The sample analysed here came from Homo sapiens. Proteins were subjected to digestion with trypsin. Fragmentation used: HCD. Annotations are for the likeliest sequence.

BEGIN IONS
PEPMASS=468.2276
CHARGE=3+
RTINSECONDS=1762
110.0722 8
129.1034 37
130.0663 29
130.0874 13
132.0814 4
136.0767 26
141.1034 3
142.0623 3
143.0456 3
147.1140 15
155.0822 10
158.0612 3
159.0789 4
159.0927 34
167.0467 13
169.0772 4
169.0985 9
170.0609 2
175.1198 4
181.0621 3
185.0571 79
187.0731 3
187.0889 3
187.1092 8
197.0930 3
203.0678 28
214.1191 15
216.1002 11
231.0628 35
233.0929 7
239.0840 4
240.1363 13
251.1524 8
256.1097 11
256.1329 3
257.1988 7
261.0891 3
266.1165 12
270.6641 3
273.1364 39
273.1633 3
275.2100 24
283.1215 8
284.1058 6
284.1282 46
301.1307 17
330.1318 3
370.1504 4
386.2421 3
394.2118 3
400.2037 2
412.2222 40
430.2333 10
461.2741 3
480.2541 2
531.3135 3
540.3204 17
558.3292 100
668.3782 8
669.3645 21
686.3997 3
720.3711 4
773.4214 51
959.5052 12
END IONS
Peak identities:
147.1140 y1
275.2100 y2
461.2741 y4
558.3292 y5
773.4214 y7
959.5052 y8
480.2541 y8²⁺
231.0628 b2
330.1318 b3
129.1034 y1-H2O
130.0874 y1-NH3
257.1988 y2-H2O
386.2421 y3-H2O
540.3204 y5-H2O
270.6641 y5-H2O²⁺
668.3782 y6-H2O
669.3645 y6-NH3
203.0678 a2
155.0822 internal PG
159.0789 internal GE-CO
187.0731 internal GE
214.1191 internal VN
216.1002 internal SQ
266.1165 internal PGE-H2O
273.1364 internal NW-CO
284.1282 internal PGE
301.1307 internal NW
400.2037 internal VNW
412.2222 internal PGEK
159.0927 imm. W
Suggested sequence: N(+0.98)DVNWSQPGEKK
Est. probability: 99%
Other contenders: nothing close
Modifications: deamidation on N1 | Chemical formula: C60H91N17O22 | Calculated mass: 1401.6525 Da | Share of listed intensity explained: 67% | Source protein: Phosphatidylinositol-binding clathrin assembly protein (PICALM, Q13492) | Protein's organism: Homo sapiens | Residues whose order the peaks leave open: N1-D2, S6-Q7, G9-E10